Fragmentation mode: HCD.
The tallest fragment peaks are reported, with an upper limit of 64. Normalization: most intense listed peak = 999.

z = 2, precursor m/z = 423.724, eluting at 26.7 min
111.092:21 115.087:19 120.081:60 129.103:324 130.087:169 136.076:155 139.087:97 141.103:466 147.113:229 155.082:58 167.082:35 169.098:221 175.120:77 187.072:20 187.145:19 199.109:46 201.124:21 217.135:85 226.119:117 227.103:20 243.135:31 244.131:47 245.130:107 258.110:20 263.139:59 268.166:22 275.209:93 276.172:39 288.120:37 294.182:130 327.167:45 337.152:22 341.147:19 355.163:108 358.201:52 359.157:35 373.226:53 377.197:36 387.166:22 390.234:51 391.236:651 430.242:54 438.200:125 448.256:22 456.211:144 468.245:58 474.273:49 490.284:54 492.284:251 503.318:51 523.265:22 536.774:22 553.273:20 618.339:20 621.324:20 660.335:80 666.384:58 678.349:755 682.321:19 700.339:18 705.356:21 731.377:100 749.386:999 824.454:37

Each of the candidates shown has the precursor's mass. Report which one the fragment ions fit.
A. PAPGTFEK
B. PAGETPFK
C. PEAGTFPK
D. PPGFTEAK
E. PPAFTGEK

Answer B: PAGETPFK. Matching the b and y ions to the spectrum gives 5 for A, 12 for B, 8 for C, 3 for D and 3 for E.

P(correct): 99%
Peak assignments:
ion	m/z
y1	147.113
y2	294.182
y3	391.236
y4	492.284
y5	621.324
y6	678.349
y7	749.386
b2	169.098
b3	226.119
b4	355.163
b5	456.211
b7	700.339
y1-18	129.103
y1-17	130.087
y2-18	276.172
y3-18	373.226
y4-18	474.273
y6-18	660.335
y7-18	731.377
b4-18	337.152
b5-18	438.200
b7-18	682.321
a2	141.103
a4	327.167
int. GE	187.072
int. TP	199.109
int. PF-28	217.135
int. PF	245.130
int. AGE	258.110
int. GET	288.120
int. AGET	359.157
imm(F)	120.081